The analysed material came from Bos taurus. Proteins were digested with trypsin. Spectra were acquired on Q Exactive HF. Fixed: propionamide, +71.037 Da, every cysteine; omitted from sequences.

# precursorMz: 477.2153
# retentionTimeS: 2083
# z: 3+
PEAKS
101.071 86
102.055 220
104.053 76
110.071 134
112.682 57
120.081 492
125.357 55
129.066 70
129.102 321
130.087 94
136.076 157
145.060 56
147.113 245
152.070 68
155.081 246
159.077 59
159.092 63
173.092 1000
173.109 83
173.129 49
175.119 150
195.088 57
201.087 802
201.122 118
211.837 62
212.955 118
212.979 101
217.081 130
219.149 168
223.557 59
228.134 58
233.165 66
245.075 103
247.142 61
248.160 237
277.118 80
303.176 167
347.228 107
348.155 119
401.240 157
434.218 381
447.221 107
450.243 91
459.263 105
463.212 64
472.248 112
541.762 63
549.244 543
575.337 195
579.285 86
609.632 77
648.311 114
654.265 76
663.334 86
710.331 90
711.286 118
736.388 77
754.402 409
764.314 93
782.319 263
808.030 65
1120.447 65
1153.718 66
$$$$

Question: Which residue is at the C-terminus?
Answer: R (arginine).

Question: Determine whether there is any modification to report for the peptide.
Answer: None to report.

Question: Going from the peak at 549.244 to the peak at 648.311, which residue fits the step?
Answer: gap=99.067; residue=valine (V); residue mass=99.068

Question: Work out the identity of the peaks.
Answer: 175.119 = y1 +R, 303.176 = y3 +GA, 434.218 = y4 +M, 549.244 = y5 +D, 648.311 = y6 +V, 654.265 = b6, 711.286 = b7 +G, 782.319 = b8 +A, 764.314 = b8-H2O, 228.134 = int. GAV, 104.053 = imm. M, 110.071 = imm. H

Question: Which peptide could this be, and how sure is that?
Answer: CGHGLDGAVDMGAR
Conf.: 99%
Other candidates: none